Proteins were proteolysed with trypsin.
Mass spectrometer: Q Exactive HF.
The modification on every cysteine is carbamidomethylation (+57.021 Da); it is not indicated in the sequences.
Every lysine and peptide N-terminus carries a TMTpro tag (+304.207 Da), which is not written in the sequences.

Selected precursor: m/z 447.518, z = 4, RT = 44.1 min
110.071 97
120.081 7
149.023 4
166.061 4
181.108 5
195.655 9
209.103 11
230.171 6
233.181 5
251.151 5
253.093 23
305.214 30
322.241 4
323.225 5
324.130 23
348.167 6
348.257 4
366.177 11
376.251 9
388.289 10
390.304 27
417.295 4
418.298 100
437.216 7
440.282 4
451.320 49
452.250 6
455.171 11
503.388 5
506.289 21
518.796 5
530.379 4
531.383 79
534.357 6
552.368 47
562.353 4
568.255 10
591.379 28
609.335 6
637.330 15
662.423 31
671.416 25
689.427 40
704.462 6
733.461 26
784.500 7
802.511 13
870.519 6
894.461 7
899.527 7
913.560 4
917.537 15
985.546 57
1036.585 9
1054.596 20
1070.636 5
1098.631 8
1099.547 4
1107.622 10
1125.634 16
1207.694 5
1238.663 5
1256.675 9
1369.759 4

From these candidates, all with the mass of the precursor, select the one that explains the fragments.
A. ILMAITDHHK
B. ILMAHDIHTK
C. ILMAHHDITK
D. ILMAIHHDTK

B, sequence ILMAHDIHTK.

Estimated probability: 99%
What each peak is:
418.298 → b1+
110.071 → imm(H)
531.383 → b2+
985.546 → b6+
451.320 → y1+
552.368 → y2+
689.427 → y3+
662.423 → b3+
305.214 → tag ion
390.304 → a1+
733.461 → b4+
671.416 → y3-H2O+
253.093 → int HD
324.130 → int AHD
1054.596 → y6+
1125.634 → y7+
917.537 → y5+
802.511 → y4+
455.171 → int MAHD
366.177 → int HDI
209.103 → int AH
1107.622 → y7-H2O+
1256.675 → y8+
1036.585 → y6-H2O+
1098.631 → b7+
784.500 → y4-H2O+
437.216 → int AHDI
899.527 → y5-H2O+
534.357 → y2-H2O+
870.519 → b5+
181.108 → int AH-CO
251.151 → int IH
518.796 → y6-H2O++
1238.663 → y8-H2O+
503.388 → a2+
1070.636 → a7+
1369.759 → y9+